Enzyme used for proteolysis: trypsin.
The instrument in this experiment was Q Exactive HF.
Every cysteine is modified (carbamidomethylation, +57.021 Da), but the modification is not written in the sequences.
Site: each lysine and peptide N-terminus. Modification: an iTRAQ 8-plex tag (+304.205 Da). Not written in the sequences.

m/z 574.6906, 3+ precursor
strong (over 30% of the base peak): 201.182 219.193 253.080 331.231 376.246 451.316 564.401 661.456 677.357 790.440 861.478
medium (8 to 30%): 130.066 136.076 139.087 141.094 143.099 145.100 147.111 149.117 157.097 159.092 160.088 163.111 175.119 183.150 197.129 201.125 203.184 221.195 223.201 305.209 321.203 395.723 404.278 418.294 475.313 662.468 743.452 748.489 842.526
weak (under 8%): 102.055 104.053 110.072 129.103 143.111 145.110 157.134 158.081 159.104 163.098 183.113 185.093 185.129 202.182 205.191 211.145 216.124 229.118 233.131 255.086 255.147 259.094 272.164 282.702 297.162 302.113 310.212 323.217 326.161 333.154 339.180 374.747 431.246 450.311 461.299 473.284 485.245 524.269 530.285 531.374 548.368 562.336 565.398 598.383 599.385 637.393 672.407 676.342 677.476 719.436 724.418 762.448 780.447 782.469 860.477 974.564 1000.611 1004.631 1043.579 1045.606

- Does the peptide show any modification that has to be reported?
  No.

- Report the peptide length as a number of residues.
  Its length is 10 residues.

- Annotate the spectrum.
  {"451.316": "y1", "564.401": "y2", "282.702": "y2++", "661.456": "y3", "331.231": "y3++", "748.489": "y4", "374.747": "y4++", "376.246": "b1", "562.336": "b2", "677.357": "b3", "790.440": "b4", "861.478": "b5", "974.564": "b6", "1043.579": "b7-H2O", "762.448": "a4", "159.092": "W immonium"}

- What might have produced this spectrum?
  AWDIALSPLK
ID confidence: fairly confident, 90%
Could also be: none close

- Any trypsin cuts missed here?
  No, none.

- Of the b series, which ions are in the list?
  b1, b2, b3, b4, b5 and b6.

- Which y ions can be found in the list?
  y1, y2, y3 and y4.